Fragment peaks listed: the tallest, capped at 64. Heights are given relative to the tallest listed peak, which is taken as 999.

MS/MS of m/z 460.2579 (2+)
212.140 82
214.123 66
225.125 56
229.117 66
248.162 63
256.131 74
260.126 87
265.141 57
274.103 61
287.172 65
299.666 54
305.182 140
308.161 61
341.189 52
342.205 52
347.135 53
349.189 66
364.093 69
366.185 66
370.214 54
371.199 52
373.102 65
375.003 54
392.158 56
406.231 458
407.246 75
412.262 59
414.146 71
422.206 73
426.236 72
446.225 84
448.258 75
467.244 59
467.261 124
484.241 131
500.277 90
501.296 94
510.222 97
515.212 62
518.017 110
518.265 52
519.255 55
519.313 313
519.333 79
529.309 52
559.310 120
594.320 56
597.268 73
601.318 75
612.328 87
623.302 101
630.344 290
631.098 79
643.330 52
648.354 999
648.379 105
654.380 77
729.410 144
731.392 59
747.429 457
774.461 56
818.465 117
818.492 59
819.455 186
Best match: TAVELTGTK
P(correct): 99%
Also possible: n/a
Modifications: none
Elemental formula: C39H70N10O15
Theoretical neutral mass: 918.5022 Da
Error: -1.0 ppm
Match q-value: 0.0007
Residues the ladder does not order: T8-K9
Annotated peaks: 229.12 = int VE; 248.16 = y2; 260.13 = int TGT; 287.17 = y3-H2O; 305.18 = y3; 342.21 = int VEL; 406.23 = y4; 519.31 = y5; 630.34 = y6-H2O; 648.35 = y6; 729.41 = y7-H2O; 747.43 = y7; 818.47 = y8

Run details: Peptides were generated by digestion with trypsin. The instrument was timsTOF Pro.